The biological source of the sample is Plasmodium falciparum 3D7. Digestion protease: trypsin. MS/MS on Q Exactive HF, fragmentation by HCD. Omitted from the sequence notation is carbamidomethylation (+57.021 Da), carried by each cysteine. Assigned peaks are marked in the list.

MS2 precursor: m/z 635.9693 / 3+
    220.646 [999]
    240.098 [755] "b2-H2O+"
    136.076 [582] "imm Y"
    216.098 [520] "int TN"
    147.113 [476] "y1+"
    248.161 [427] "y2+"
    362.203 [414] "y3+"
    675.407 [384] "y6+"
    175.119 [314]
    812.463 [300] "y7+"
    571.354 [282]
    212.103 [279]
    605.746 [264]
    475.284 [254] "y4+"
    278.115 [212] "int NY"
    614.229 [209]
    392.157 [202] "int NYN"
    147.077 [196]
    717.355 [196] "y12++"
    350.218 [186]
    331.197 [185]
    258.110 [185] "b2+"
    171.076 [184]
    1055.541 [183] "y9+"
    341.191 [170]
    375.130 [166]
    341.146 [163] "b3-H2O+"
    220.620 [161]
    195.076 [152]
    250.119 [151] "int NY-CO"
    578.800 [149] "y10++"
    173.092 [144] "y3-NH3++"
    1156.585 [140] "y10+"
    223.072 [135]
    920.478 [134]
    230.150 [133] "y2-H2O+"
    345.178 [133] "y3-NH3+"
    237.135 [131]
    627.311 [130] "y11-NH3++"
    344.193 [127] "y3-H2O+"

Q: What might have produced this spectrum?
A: EQTNYNTNEHSIINTK (high)